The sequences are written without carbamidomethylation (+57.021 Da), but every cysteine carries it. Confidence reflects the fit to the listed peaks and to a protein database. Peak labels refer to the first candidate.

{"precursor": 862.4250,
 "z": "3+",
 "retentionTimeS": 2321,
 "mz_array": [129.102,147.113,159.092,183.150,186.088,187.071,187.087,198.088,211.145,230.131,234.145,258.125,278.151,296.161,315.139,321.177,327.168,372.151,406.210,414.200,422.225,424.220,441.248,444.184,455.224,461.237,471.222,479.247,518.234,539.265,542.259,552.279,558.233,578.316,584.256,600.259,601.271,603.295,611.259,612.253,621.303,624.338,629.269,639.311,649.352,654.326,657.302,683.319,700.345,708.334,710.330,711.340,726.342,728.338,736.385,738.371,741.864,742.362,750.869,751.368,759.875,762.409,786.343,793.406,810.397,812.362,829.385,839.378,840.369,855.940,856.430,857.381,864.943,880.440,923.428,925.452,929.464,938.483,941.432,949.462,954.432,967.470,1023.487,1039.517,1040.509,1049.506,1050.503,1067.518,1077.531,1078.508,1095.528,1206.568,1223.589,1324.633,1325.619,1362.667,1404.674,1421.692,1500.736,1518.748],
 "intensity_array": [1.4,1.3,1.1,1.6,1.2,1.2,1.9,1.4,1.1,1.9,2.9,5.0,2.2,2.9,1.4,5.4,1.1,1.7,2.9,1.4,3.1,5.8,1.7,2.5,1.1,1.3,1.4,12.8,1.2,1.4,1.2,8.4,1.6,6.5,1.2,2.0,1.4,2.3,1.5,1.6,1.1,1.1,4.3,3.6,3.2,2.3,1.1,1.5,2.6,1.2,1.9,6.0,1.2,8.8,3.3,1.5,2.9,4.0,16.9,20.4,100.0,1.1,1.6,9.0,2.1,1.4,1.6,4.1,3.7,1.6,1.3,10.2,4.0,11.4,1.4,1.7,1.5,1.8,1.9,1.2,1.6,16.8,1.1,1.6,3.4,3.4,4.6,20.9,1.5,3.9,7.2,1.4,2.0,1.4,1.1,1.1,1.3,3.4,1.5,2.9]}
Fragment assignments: y1-H2O+ 129.102 | y1+ 147.113 | imm. W 159.092 | internal PL-CO 183.150 | internal GQ 186.088 | internal GE 187.071 | internal PL 211.145 | a2+ 230.131 | y2+ 234.145 | b2+ 258.125 | internal PPT-H2O 278.151 | internal PPT 296.161 | y3+ 321.177 | internal PTQ 327.168 | internal GEGQ 372.151 | internal EGQV 414.200 | y4+ 422.225 | internal PPTQ 424.220 | b4+ 444.184 | internal PTQQ 455.224 | y5-H2O+ 461.237 | y5+ 479.247 | y12-H2O++ 539.265 | internal PTQQS 542.259 | internal PPTQQ 552.279 | y6+ 578.316 | a6+ 601.271 | y13-H2O++ 603.295 | b6-H2O+ 611.259 | b6+ 629.269 | internal PPTQQS 639.311 | y7+ 649.352 | a7+ 700.345 | b7-H2O+ 710.330 | b7+ 728.338 | y8+ 736.385 | y16-H2O++ 750.869 | y16-NH3++ 751.368 | y16++ 759.875 | y9+ 793.406 | a8+ 829.385 | b8-H2O+ 839.378 | y18-H2O++ 855.940 | b8+ 857.381 | y18++ 864.943 | y10+ 880.440 | y19++ 929.464 | y11-H2O+ 949.462 | b9+ 954.432 | y11+ 967.470 | a10+ 1039.517 | b10-H2O+ 1049.506 | b10+ 1067.518 | y12-NH3+ 1078.508 | y12+ 1095.528 | y13-NH3+ 1206.568 | y13+ 1223.589 | y14+ 1324.633 | b13+ 1362.667 | y15-NH3+ 1404.674 | y15+ 1421.692 | y16-H2O+ 1500.736 | y16+ 1518.748
Candidate: AWGEGQVEPLPPTQQSSGSAVGTSSK
Confidence in the match: confident
Error: +4.9 ppm
Taxon: Homo sapiens
Order taken from the database: A1-W2, G3-E4, G5-Q6

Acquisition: Organism: Homo sapiens. Peptides were fragmented with HCD.